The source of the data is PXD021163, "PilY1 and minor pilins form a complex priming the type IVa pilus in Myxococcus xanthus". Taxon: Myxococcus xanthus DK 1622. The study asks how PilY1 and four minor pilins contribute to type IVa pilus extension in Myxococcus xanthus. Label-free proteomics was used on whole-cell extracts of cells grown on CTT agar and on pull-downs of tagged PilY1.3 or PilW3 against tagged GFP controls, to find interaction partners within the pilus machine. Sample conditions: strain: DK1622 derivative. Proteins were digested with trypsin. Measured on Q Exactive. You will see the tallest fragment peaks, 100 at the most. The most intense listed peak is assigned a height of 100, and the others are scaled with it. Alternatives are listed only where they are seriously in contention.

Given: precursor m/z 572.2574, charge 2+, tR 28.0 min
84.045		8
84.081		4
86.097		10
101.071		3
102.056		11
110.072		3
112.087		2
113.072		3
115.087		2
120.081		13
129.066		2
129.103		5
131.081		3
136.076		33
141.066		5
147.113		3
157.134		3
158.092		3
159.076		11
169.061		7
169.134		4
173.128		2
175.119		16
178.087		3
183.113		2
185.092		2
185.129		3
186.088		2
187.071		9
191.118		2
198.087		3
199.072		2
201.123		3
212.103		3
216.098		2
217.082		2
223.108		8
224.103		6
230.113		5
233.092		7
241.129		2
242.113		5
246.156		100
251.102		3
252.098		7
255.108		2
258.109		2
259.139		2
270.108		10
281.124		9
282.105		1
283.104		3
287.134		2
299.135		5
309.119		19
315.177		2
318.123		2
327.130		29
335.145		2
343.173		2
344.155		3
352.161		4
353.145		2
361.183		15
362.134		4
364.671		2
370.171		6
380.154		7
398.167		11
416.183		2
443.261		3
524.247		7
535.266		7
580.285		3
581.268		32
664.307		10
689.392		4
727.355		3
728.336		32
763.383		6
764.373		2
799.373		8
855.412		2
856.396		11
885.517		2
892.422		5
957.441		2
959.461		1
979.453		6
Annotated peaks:
y2 246.156
immonium Y 136.076
y6 728.336
y5 581.268
b4-H2O 327.130
y1 175.119
y3 361.183
immonium F 120.081
b5-H2O 398.167
a1 102.056
a2 159.076
y8 856.396
b3-H2O 270.108
b2 187.071
immonium E-H2O 84.045
y7 799.373
y4 524.247
b2-H2O 169.061
int(TGA) 230.113
int(TGA-H2O) 212.103
y3-NH3 344.155
y1-NH3 158.092
int(GA-CO) 101.071
int(GTG-H2O) 198.087
int(GA) 129.066
y6++ 364.671
y3-H2O 343.173
int(GTG) 216.098
int(GTGA) 287.134
y9 957.441
immonium R-NH3 112.087
Top hit: EGTGAFGYN(deam)AR [0.99]
Modified residues: deamidation on N9
Molecular formula: C49H70N14O18
Calculated monoisotopic mass: 1142.4993 Da
Mass error: +0.9 ppm
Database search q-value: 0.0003
From protein: Chaperonin GroEL 1 (groEL1, Q1D3Y5)
Location: 470-480
Organism: Myxococcus xanthus
Observed mass: 1142.500 Da